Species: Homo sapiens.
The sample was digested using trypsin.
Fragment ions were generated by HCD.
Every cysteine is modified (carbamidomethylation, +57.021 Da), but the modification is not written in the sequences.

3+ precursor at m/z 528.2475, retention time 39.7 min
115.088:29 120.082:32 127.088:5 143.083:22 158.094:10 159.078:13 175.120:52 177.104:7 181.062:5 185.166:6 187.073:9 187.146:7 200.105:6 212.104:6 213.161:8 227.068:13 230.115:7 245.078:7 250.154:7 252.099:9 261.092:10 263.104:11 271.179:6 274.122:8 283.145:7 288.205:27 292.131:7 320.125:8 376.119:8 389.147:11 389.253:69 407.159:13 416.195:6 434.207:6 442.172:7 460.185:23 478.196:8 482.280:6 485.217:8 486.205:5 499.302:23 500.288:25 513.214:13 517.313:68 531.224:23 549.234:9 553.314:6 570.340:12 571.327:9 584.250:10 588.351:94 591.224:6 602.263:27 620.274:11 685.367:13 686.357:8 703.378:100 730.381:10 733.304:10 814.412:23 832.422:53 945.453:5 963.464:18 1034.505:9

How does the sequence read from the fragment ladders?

The precursor ion (m/z 528.2475, charge 3+) has a neutral mass of 1581.721 Da.

y ladder, read from the C-terminal end, beginning with water plus a proton (19.018):
y1 175.120: +156.102 = R
y2 288.205: +113.085 = L/I
y3 389.253: +101.048 = T
y4 517.313: +128.060 = Q
y5 588.351: +71.038 = A
y6 703.378: +115.027 = D
y7 832.422: +129.044 = E
y8 963.464: +131.042 = M
y9 1034.505: +71.041 = A
From the last y ion to the whole peptide (MH+): 548.22 = residues left unassigned

Stepping through the b ions from the N-terminus, beginning from a proton (1.007):
b2 143.083: +142.076 = perhaps A + A
b3 230.115: +87.032 = S
b5 434.207: +204.092 = maybe F + G; order not shown
b6 549.234: +115.027 = perhaps D
b7 620.274: +71.040 = A

What the steps support is <gap 142.076>S<gap 204.092><gap 115.027>AMEDAQTLR; they leave the rest open. L stands for leucine or isoleucine, which have the same mass.

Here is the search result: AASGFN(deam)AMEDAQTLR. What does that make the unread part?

142.076 = AA (calculated 142.074)
204.092 = GF (calculated 204.090)
115.027 = N(deam) (calculated 115.027)
Its calculated mass is 1581.709 Da, and the precursor gives 1581.721.

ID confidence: 99%
Fragment matches: a2 (115.088), F immonium (120.082), b2 (143.083), y1-NH3 (158.094), AS internal (159.078), y1 (175.120), N(deam)A internal (187.073), AQ internal (200.105), b3-H2O (212.104), ED-H2O internal (227.068), b3 (230.115), ED internal (245.078), y4-H2O²⁺ (250.154), ME internal (261.092), FN(deam) internal (263.104), y2-NH3 (271.179), SGF-H2O internal (274.122), y2 (288.205), SGF internal (292.131), GFN(deam) internal (320.125), MED internal (376.119), y3 (389.253), SGFN(deam) internal (407.159), b5-H2O (416.195), b5 (434.207), y4-H2O (499.302), y4-NH3 (500.288), y4 (517.313), b6-H2O (531.224), b6 (549.234), y5-H2O (570.340), y5-NH3 (571.327), y5 (588.351), b7-H2O (602.263), b7 (620.274), y6-H2O (685.367), y6-NH3 (686.357), y6 (703.378), b8-H2O (733.304), y7-H2O (814.412), y7 (832.422), y8-H2O (945.453), y8 (963.464), y9 (1034.505)